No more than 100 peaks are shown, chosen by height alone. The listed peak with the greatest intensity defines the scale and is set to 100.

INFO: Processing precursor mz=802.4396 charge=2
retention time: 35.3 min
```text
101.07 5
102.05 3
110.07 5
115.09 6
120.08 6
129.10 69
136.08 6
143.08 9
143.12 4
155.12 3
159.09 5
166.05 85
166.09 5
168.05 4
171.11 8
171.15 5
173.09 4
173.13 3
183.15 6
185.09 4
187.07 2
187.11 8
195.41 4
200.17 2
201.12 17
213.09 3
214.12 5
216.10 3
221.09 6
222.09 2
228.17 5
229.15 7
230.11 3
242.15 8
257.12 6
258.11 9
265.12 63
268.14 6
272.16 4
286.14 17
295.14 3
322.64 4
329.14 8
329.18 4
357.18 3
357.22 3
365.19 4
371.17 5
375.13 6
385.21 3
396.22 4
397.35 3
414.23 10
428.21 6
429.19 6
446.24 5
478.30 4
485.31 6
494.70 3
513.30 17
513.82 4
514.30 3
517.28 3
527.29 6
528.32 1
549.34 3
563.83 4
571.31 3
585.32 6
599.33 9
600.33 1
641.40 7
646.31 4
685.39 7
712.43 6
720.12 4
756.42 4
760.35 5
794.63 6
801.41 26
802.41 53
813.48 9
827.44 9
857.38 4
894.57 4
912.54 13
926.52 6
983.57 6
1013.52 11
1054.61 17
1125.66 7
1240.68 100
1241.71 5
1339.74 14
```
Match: KVADVKTAVAAADVVM(ox)
Estimated confidence: 0.99
Competing matches: none close
Modifications: oxidation on M16 | Chemical formula: C69H122N18O23S | Backbone bonds with an ion: 12 of 15 | Termini: one end was not made by the enzyme
Assignments: y1 +M(ox) 166.05; y2 +V 265.12; b2 +KV 228.17; b4 +AD 414.23; b5 +V 513.30; b6 +K 641.40; b8 +TA 813.48; b9 +V 912.54; b10 +A 983.57; b11 +A 1054.61; b12 +A 1125.66; b13 +D 1240.68; b14 +V 1339.74; y1-CH4SO 102.05; y2-CH4SO 201.12; b4-H2O 396.22; a2 200.17; a5 485.31; internal AA-CO 115.09; internal AA 143.08; internal VA-CO 143.12; internal VA 171.11; internal TA 173.09; internal AD 187.07; internal AAA 214.12; internal AVA 242.15; internal AAD 258.11; internal TAV 272.16; internal VAD 286.14; internal AAAD 329.14; internal AADV 357.18; internal VADV 385.21; b5 M+1 514.30

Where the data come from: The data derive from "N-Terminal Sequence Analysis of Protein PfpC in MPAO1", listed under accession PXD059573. The sample was obtained from Pseudomonas aeruginosa PAO1. The sample: strain: MPAO1; extract: in-gel protease digest. Digestion enzyme: chymotrypsin. The mass spectrometer used for acquisition was Q Exactive HF.